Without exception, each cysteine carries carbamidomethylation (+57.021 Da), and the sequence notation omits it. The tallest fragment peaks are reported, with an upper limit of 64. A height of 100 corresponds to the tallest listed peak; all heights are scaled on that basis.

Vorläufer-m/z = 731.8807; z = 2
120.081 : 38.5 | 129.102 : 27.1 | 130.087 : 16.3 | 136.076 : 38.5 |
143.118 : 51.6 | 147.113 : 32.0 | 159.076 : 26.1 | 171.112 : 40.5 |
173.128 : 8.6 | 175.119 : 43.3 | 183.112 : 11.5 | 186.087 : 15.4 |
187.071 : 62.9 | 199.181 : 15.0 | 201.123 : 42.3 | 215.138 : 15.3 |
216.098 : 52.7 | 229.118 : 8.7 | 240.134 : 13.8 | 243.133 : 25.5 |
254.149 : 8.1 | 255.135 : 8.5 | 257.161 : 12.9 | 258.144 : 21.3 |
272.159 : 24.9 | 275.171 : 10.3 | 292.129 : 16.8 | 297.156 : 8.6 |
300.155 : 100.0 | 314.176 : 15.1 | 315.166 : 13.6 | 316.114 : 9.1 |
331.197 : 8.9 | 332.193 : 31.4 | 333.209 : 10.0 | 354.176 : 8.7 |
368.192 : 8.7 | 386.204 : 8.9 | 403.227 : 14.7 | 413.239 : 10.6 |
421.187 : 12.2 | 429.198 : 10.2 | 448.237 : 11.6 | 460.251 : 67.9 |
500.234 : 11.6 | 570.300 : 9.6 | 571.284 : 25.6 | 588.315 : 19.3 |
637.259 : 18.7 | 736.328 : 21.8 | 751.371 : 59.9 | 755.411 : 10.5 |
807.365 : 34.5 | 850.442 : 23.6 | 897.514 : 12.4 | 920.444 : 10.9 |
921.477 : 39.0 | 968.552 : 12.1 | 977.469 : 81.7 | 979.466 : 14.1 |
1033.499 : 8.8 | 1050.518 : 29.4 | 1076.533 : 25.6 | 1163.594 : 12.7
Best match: DAIIEAVYQGAGQK, 0.99
Chemical formula: C64H103N17O22
Bond coverage: 12 of 13
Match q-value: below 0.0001
Protein: Dipeptide ABC transporter, substrate-binding protein (dppA, B4EZ87)
Observed mass: 1461.747 Da
Order not shown by the fragments: D1-A2
Peak labels:
300.155  b3
460.251  y5
187.071  b2
751.371  y7
921.477  y9
136.076  imm(Y)
147.113  y1
332.193  y3
1050.518  y10
129.102  y1-H2O
159.076  a2
571.284  y6-NH3
243.133  int. IE
272.159  a3
850.442  y8
258.144  y2-NH3
588.315  y6
292.129  int. YQ
130.087  y1-NH3
186.087  int. QG
215.138  int. IE-CO
403.227  y4
315.166  y3-NH3
257.161  y2-H2O
1163.594  y11
413.239  b4
275.171  y2
386.204  y4-NH3
1033.499  y10-NH3
Likely interfering peptide: GISQVGLAVSEMDR [z=2] - b2 171.112, y1 175.119, y3 421.187, y5 637.259, y6 736.328, y7 807.365, y8 920.444, y9 977.469, y10 1076.533

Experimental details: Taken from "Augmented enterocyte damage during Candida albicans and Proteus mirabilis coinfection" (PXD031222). Organisms in this study: Candida albicans and Proteus mirabilis HI4320. The sample: strain: HI4320; medium: KBM cell culture medium; treatment: none (unconditioned medium); time: 5 h. Digestion protease: trypsin. Acquisition instrument: Q Exactive HF.